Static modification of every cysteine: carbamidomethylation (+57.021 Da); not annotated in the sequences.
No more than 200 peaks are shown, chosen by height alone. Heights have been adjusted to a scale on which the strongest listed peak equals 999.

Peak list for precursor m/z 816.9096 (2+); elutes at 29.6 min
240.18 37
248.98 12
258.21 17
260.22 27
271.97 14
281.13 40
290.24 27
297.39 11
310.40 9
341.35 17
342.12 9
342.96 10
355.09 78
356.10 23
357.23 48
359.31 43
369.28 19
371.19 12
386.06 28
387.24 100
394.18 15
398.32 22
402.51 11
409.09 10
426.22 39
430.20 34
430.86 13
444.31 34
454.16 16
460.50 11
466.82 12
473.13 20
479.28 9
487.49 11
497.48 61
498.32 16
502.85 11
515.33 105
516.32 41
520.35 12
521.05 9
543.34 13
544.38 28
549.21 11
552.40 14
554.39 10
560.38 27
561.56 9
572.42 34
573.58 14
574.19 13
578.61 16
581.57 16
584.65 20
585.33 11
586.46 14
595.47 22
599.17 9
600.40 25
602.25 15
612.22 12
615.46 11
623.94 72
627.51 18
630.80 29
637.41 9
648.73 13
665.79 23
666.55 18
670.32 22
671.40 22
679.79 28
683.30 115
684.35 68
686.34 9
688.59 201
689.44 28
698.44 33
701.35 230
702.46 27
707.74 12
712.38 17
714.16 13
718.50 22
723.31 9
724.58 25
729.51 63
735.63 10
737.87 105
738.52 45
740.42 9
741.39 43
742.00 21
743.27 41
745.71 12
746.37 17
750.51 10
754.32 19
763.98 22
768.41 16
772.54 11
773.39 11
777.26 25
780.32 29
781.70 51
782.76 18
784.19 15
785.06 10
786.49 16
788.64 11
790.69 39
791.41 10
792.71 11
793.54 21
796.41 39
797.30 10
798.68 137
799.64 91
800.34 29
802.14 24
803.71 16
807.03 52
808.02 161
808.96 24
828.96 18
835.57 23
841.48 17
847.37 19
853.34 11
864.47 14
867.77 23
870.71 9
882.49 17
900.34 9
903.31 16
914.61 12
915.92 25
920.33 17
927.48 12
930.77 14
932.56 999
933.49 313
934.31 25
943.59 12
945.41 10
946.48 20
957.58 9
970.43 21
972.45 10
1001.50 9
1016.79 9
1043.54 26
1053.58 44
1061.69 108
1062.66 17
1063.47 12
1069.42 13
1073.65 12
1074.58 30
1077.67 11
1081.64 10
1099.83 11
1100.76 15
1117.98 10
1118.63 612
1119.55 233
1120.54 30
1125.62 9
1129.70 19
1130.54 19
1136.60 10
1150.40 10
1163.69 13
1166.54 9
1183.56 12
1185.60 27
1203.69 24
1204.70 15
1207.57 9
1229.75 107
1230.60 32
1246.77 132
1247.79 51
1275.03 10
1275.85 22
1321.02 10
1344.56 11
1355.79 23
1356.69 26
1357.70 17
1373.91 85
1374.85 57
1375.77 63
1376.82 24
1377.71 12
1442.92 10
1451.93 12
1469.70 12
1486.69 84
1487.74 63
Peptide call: ASVEQGEPFEEAVLK (confidence 99%)
Modifications: none | Formula: C72H113N17O26 | Monoisotopic mass: 1631.8043 Da | Error: +0.2 ppm | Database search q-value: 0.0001 | Residues the ladder does not order: A1-S2, F9-E10, A12-V13
Identified fragments: y_2 (260.22), y_7 (835.57), y_8 (932.56), y_9 (1061.69), y_10 (1118.63), y_11 (1246.77), y_11^2 (623.94), y_12 (1375.77), y_13^2 (737.87), b_4 (387.24), b_5 (515.33), b_6 (572.42), b_7 (701.35), b_10 (1074.58), b_11 (1203.69), b_14 (1486.69), y_9-18 (1043.54), y_11-17 (1229.75), b_3-18 (240.18), b_7-18 (683.30), b_11-18 (1185.60), b_13-17 (1356.69), a_6 (544.38), y_6 or y_12^2 (688.59), prec-18^2 (808.02), b_5 iso1 (516.32), b_6 iso1 (573.58), b_7 iso1 (702.46), y_8 iso1 (933.49), y_9 iso1 (1062.66), y_10 iso1 (1119.55), b_11 iso1 (1204.70), y_11-17 iso1 (1230.60), y_11 iso1 (1247.79), b_13-17 iso1 (1357.70), y_12 iso1 (1376.82), b_14 iso1 (1487.74)

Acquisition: The sample derives from Eubacterium limosum. Conditions of this sample: strain: ATCC 8486; genome: CP019962.1; material: cells; treatment: gamma-butyrobetaine as growth substrate; dose: 50 mM; medium: defined anaerobic low salt medium. The proteins were cleaved with trypsin. Instrument: Orbitrap Fusion. Fragments were measured at unit resolution, so match them within 0.5 m/z.